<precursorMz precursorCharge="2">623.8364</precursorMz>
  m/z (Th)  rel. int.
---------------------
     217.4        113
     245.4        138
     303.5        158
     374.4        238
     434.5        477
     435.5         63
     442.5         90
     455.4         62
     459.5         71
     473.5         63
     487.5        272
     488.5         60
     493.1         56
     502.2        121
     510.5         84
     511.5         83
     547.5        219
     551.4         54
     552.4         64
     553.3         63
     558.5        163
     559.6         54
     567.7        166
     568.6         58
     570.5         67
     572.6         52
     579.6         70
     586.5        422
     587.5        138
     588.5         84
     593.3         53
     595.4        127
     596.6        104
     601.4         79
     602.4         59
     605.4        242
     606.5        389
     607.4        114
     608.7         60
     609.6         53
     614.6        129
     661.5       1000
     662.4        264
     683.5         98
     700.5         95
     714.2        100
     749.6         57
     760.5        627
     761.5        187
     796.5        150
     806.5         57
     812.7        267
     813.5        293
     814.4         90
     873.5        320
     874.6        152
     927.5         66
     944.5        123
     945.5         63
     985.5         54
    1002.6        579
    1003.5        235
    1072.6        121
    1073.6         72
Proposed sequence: LMELVNLMQR (very high, 99%)
Modified residues: none; Elemental formula: C53H95N15O15S2; Precursor mass error: +0.7 ppm; Share of listed intensity explained: 72%; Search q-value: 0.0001; Taxon: Chlamydomonas reinhardtii; Neutral mass: 1245.658 Da; Order not fixed by the main ion series: none
Interpreted peaks:
ion	m/z
y2	303.5
y3	434.5
y4	547.5
y5	661.5
y6	760.5
y7	873.5
y8	1002.6
y8(2+)	502.2
y9(2+)	567.7
b2	245.4
b3	374.4
b4	487.5
b5	586.5
b6	700.5
b7	813.5
b8	944.5
b9	1072.6
y8-17	985.5
b6-17	683.5
b7-17	796.5
b8-17	927.5
a2	217.4
a4	459.5
y9-18(2+) or a5	558.5
y3 13C	435.5
b4 13C	488.5
b5 13C	587.5
y5 13C	662.4
y6 13C	761.5
b7 13C	814.4
y7 13C	874.6
b8 13C	945.5
y8 13C	1003.5
b9 13C	1073.6

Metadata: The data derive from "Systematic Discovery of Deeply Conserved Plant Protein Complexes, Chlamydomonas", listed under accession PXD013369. Sample from Chlamydomonas reinhardtii. Conditions of this sample: run type: fraction series; material: whole cells; fraction: 50. The protein sample was treated with trypsin for digestion. Fragmentation used: CID. Fragment masses are of low resolution, good to about 0.5 m/z.